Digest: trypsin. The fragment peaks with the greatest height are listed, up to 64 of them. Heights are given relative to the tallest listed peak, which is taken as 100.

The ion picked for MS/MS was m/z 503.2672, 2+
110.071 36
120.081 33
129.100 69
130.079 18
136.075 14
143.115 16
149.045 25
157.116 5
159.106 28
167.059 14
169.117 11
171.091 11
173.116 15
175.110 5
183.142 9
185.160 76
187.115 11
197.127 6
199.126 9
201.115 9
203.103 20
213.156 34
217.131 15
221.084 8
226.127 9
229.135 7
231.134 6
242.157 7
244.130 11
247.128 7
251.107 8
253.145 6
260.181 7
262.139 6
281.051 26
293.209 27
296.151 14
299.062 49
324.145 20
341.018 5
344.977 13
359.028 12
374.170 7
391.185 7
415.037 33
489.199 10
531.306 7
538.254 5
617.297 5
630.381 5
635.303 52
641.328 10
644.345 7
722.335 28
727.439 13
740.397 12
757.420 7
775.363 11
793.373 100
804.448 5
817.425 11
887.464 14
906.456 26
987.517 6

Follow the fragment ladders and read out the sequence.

The neutral mass is 1004.520 Da for the 2+ precursor at m/z 503.2672.

Reading the y ions from the C-terminus, with water plus a proton (19.018) as the start:
y2 262.139: +243.121 = maybe D + K, or R + S; order not shown
y3 391.185: +129.046 = E
y4 538.254: +147.069 = F
y5 635.303: +97.049 = P
y6 722.335: +87.032 = S
y7 793.373: +71.038 = A
y8 906.456: +113.083 = L/I
From the last y ion up to MH+: 99.07 = V

The steps fix VLASPFE{243.121}, where a mass stands for residues that they leave open. Mass does not tell L from I, so L stands for either.

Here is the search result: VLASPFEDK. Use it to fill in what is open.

The gap of 243.121 is DK, calculated 243.122.
Peptide mass: 1004.518 Da (calculated).

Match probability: 99%
Matched peaks: imm F at 120.081, y1-H2O at 129.100, y2-H2O at 244.130, y2 at 262.139, int. PFE at 374.170, y3 at 391.185, int. PFED at 489.199, y4 at 538.254, y5-H2O at 617.297, y5 at 635.303, y6 at 722.335, y7-H2O at 775.363, y7 at 793.373, y8 at 906.456